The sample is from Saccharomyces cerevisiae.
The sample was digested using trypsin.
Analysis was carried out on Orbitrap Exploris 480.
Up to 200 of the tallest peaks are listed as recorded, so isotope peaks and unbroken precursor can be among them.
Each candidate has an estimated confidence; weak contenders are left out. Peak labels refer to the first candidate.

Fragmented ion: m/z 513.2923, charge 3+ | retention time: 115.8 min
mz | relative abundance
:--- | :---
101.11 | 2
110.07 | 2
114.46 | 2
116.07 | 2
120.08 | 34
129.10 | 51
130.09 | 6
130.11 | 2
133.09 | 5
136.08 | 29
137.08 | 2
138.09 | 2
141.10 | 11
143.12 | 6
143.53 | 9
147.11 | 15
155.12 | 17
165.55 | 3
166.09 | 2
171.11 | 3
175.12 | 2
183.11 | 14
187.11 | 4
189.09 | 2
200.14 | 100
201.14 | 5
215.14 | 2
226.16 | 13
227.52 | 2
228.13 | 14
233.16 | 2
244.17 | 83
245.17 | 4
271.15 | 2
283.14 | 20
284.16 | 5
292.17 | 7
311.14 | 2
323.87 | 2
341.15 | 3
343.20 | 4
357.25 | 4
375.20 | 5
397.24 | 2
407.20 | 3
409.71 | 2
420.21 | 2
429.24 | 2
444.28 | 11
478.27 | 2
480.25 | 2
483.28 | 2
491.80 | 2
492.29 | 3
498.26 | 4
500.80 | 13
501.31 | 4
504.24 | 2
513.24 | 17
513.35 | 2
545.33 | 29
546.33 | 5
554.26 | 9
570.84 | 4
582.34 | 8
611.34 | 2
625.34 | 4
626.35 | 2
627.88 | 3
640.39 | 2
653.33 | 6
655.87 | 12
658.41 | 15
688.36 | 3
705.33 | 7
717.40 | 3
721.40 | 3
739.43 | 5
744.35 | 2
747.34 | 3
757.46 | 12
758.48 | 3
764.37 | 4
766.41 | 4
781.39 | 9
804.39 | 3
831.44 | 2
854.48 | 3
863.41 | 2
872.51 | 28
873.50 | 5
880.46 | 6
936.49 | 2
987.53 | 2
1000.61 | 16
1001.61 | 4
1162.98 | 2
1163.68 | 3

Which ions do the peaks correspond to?
101.11 = immonium K, 120.08 = immonium F, 129.10 = y1-18, 130.09 = y1-17, 130.11 = y1-18+i, 136.08 = immonium Y, 137.08 = immonium Y+i, 147.11 = y1, 189.09 = internal TS, 200.14 = a2, 201.14 = a2+i, 215.14 = internal LT, 226.16 = y2-18, 228.13 = b2, 244.17 = y2, 245.17 = y2+i, 283.14 = internal FY-28, 292.17 = internal YK, 311.14 = internal FY, 343.20 = internal KDV, 357.25 = y3, 375.20 = b3, 407.20 = internal YKD, 444.28 = y4, 491.80 = y9-18^2, 492.29 = y9-17^2, 500.80 = y9^2, 501.31 = y9^2+i, 545.33 = y5, 546.33 = y5+i, 554.26 = internal FYKD, 582.34 = y10^2, 640.39 = y6-18, 655.87 = y11^2, 658.41 = y6, 764.37 = b6-17, 781.39 = b6, 854.48 = y8-18, 872.51 = y8, 880.46 = b7, 1000.61 = y9, 1001.61 = y9+i, 1163.68 = y10

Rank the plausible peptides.
- NIFYKDVLTSLPK (prob. 99%)

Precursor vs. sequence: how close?
Error in ppm: -0.1 (calculated m/z 513.2923).

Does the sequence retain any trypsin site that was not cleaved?
1, C-terminal to K5.